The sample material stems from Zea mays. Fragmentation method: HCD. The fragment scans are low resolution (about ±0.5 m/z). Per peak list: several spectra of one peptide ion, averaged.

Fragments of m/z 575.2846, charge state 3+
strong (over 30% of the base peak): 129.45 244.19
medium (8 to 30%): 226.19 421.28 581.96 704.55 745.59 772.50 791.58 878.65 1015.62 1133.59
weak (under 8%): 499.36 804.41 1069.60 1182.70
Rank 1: SM(ox)DVIM(ox)HSSSFLLPK - 0.99
PTMs: oxidation on M2 and oxidation on M6
Formula: C75H122N18O24S2
Bond coverage: 7 of 14
Residues whose order the peaks leave open: S1-M2, D3-I5, S10-L13, P14-K15
Peak annotations: y2+ 244.19, y13++ 745.59, y2-H2O+ 226.19, y10++ 581.96, y8+ 878.65, y7+ 791.58, y9+ 1015.62, y6+ 704.55, a4+ 421.28, y9-H2O++ 499.36